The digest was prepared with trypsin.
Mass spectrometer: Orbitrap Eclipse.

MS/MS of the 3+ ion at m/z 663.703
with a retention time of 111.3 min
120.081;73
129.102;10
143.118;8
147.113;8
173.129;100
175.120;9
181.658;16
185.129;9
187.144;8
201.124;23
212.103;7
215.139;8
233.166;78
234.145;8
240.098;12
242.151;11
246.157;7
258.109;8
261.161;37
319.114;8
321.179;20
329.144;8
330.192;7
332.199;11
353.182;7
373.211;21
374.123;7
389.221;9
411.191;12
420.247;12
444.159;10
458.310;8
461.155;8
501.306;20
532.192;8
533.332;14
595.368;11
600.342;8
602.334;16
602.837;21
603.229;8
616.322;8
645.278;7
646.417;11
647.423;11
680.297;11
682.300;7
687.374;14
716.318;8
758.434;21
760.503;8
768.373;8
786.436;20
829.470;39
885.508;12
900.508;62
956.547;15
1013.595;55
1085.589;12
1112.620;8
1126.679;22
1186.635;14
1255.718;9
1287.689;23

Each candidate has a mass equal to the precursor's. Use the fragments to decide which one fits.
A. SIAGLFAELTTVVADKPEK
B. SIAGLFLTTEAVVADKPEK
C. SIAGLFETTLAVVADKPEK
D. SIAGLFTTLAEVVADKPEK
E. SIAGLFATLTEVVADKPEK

Answer: B
Count of matched b and y ions: 8 for A, 11 for B, 9 for C, 9 for D and 8 for E.

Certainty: high, 99%
Annotation: 173.129 [a2] | 120.081 [Imm-F] | 1287.689 [y12] | 201.124 [b2] | 373.211 [y3] | 786.436 [y7] | 501.306 [y4] | 956.547 [y9] | 687.374 [y6] | 1186.635 [y11] | 885.508 [y8] | 1085.589 [y10] | 242.151 [y4-H2O++] | 129.102 [y1-H2O] | 389.221 [internal-AGLF] | 147.113 [y1]